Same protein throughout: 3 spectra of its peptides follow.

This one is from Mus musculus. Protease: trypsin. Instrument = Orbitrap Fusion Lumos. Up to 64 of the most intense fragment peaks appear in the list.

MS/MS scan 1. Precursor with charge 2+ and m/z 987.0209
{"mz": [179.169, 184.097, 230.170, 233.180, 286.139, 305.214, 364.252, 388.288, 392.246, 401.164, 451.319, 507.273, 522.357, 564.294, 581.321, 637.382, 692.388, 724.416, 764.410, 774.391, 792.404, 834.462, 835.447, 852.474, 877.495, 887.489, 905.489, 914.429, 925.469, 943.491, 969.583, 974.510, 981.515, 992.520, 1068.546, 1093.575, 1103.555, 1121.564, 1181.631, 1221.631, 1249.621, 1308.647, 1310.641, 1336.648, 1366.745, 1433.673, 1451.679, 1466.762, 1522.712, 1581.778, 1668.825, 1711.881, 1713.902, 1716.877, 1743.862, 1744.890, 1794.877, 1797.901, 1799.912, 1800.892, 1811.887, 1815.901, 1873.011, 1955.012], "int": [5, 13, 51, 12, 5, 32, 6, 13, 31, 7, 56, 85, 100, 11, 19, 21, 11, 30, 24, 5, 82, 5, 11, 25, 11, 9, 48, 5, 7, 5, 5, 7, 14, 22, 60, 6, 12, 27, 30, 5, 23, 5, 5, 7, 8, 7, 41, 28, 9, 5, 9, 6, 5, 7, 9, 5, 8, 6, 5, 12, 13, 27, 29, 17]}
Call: [TMTpro]-SDGK[Succinyl]ISEQSDAK[TMTpro]
Confidence: 90%
Peak annotations:
451.319,y1
522.357,y2
637.382,y3
724.416,y4
852.474,y5
981.515,y6
1068.546,y7
1181.631,y8
1466.762,y10
1581.778,y11
392.246,b1
507.273,b2
564.294,b3
792.404,b4
905.489,b5
992.520,b6
1121.564,b7
1249.621,b8
1336.648,b9
1451.679,b10
1522.712,b11
834.462,y5-18
835.447,y5-17
774.391,b4-18
974.510,b6-18
1103.555,b7-18
1433.673,b10-18
364.252,a1
764.410,a4
877.495,a5
1221.631,a8
286.139,internal GK[Succinyl]
401.164,internal DGK[Succinyl]
305.214,intact tag

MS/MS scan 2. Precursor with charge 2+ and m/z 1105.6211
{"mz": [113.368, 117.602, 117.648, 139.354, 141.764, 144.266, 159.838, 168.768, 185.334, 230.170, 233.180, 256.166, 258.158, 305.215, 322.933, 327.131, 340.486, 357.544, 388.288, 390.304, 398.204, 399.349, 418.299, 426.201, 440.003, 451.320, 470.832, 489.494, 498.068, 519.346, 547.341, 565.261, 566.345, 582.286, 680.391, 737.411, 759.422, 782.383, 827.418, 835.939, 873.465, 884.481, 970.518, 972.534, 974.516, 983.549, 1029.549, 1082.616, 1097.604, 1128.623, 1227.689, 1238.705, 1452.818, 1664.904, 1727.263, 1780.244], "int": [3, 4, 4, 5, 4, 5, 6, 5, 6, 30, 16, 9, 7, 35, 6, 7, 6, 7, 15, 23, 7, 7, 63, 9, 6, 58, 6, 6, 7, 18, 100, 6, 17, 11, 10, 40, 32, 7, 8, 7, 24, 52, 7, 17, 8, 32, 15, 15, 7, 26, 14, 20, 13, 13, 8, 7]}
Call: [TMTpro]-LEPDNVGVVVFGNDK[TMTpro]
Confidence: 99%
Peak annotations:
451.320,y1
566.345,y2
680.391,y3
737.411,y4
884.481,y5
983.549,y6
1082.616,y7
1238.705,y9
418.299,b1
547.341,b2
759.422,b4
873.465,b5
972.534,b6
1029.549,b7
1128.623,b8
1227.689,b9
390.304,a1
519.346,a2
256.166,internal VGV
327.131,internal PDN
426.201,internal PDNV
582.286,internal PDNVGV
305.215,intact tag

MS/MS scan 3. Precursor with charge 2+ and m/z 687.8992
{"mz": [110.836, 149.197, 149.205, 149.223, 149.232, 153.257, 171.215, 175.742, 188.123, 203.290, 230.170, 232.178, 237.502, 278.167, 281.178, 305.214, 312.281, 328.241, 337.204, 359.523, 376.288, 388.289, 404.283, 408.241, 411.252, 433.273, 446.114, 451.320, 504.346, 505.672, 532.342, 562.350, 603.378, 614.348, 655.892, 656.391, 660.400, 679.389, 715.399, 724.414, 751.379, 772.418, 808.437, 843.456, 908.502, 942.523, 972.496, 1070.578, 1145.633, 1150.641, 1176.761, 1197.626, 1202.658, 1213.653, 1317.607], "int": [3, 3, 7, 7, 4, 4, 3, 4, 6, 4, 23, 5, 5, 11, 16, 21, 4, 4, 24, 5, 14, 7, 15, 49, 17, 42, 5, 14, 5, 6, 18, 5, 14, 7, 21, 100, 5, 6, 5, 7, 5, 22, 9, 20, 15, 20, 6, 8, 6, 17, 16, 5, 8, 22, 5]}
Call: [TMTpro]-QVAGTM[Dioxidation]K[TMTpro]
Confidence: 90%
Peak annotations:
451.320,y1
614.348,y2
715.399,y3
772.418,y4
843.456,y5
942.523,y6
433.273,b1
532.342,b2
603.378,b3
660.400,b4
504.346,a2
679.389,precursor-17^2
305.214,intact tag

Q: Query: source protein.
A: ATP synthase F(1) complex subunit alpha, mitochondrial (Atp5f1a, Q03265).

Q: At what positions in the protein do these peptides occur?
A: LEPDNVGVVVFGNDK (109-123), QVAGTMK (428-434), SDGKISEQSDAK (528-539).

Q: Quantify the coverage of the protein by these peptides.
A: The protein has 553 residues and they cover 34 of them (6%).